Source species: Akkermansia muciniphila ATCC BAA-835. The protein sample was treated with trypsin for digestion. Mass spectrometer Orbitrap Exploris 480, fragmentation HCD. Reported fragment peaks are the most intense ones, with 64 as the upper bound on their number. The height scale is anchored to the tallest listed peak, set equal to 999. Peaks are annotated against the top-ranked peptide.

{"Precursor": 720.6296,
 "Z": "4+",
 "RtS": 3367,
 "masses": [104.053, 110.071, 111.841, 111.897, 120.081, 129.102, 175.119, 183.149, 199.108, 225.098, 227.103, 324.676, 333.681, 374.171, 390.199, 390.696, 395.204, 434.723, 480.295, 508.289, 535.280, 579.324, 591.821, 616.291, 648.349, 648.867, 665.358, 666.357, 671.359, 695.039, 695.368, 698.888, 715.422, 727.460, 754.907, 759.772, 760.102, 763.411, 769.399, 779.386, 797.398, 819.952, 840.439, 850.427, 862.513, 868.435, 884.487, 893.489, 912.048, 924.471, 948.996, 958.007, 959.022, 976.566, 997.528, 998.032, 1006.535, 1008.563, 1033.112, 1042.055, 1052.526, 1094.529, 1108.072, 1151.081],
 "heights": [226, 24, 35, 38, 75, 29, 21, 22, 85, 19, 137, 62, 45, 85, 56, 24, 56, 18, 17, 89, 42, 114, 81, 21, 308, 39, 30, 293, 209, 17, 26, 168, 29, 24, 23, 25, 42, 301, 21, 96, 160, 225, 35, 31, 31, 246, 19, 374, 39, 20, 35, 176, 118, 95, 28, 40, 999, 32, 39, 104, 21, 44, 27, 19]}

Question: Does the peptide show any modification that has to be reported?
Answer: The answer is no.

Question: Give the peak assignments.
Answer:
175.119 → y1
535.280 → y9^2+
591.821 → y10^2+
698.888 → y12^2+
763.411 → y13^2+
819.952 → y14^2+
893.489 → y15^2+
958.007 → y16^2+
1006.535 → y17^2+
671.359 → y17^3+
1042.055 → y18^2+
695.039 → y18^3+
1151.081 → y20^2+
225.098 → b2
395.204 → b4
508.289 → b5
579.324 → b6
666.357 → b7
333.681 → b7^2+
797.398 → b8
868.435 → b9
434.723 → b9^2+
1094.529 → b11
695.368 → y5-17
924.471 → y8-17
1052.526 → y9-17
884.487 → y15-18^2+
948.996 → y16-18^2+
997.528 → y17-18^2+
648.349 → b7-18
324.676 → b7-18^2+
779.386 → b8-18
390.199 → b8-18^2+
850.427 → b9-18
480.295 → a5
769.399 → a8
840.439 → a9
199.108 → internal-PE-28
227.103 → internal-PE
374.171 → internal-PEF
104.053 → imm(M)
110.071 → imm(H)
120.081 → imm(F)
998.032 → y17-18^2+ iso1

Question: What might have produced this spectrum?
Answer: HSGLLASMAPEFLETLLQSAAAYRFR
ID confidence: very strong, 99%
Next best: -

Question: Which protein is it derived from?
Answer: DUF2851 family protein (Amuc_1121, B2UR62), residues 169 to 194.